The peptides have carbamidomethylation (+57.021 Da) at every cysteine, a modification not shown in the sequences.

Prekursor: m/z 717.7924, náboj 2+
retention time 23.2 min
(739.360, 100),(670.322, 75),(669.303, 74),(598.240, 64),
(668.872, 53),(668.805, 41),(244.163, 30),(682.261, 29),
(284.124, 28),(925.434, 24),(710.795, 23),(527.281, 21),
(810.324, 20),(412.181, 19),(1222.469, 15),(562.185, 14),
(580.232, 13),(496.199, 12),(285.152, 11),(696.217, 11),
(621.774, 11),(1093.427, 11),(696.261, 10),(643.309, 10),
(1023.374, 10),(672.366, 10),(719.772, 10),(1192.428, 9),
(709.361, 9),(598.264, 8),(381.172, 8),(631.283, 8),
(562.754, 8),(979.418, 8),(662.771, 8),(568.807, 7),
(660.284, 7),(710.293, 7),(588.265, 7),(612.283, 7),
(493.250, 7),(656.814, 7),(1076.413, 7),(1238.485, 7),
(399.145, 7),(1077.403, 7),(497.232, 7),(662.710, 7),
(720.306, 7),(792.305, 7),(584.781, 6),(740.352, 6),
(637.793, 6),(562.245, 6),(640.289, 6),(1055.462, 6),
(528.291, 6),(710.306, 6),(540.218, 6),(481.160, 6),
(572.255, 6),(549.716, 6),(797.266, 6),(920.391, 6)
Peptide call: GGVS(ph)EGEPDPADPK
Estimated confidence: confident
PTMs: phosphorylation on S4
Chemical formula: C56H88N15O27P
Monoisotopic mass: 1433.5712 Da
Precursor mass error: -0.6 ppm
Intensity explained: 40%
Backbone bonds with an ion: 5 of 13
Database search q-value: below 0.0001
Protein match: REST corepressor 2 (RCOR2, Q8IZ40)
Protein positions: 210-223
Protein's organism: Homo sapiens
Residues whose order the peaks leave open: G1-E5, G6-E7, P8-D9, P10-A11, P13-K14
Peak labels:
mz,ion
244.163,y2
284.124,internal-GEP
412.181,b5-H3PO4
496.199,internal-PDPAD
527.281,y5
562.245,y11-H3PO4(2+)
598.240,b7-H3PO4
640.289,y13-H3PO4(2+)
668.805,p-H3PO4(2+)
696.217,b7
739.360,y7
810.324,b9-H3PO4
925.434,y9
1076.413,b11
1093.427,b12-H3PO4

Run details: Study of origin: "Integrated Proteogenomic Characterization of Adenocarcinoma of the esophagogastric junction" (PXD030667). Source species: Homo sapiens. Protein cleavage by trypsin. Spectra from autoflex.